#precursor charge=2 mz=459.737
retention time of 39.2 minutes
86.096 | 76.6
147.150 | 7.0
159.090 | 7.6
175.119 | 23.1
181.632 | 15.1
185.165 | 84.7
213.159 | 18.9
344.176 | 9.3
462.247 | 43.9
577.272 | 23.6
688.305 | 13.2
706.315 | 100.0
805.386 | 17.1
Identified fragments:
| m/z | ion |
|---|---|
| 175.119 | y1 |
| 462.247 | y3 |
| 577.272 | y4 |
| 706.315 | y5 |
| 805.386 | y6 |
| 213.159 | b2 |
| 344.176 | y2-17 |
| 688.305 | y5-18 |
| 185.165 | a2 |
| 86.096 | imm L/I |
| 159.090 | imm W |
Top candidate: LVEDTWR
Probability correct: 0.99
Chemical formula: C41H63N11O13
Calculated monoisotopic mass: 917.4607 Da
Explained intensity: 95%
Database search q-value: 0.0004
Precursor neutral mass: 917.459 Da
Order taken from the database: T5-W6

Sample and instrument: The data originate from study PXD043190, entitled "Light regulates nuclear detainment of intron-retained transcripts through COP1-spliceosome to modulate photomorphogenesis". The specimen is from Arabidopsis thaliana. Immunoprecipitation of tagged DCS proteins, on-bead Lys-C/trypsin digestion, StageTip cleanup; Easy-nLC 1200 with a 35 cm C18 column, 75 min gradient; Orbitrap Eclipse DDA with HCD fragmentation and ion-trap MS2. Experimental condition: genotype: DCS2 overexpression (YFP tag); treatment: immunoprecipitation bait DCS2 (YFP tag). Digest: trypsin. Fragmentation used: HCD.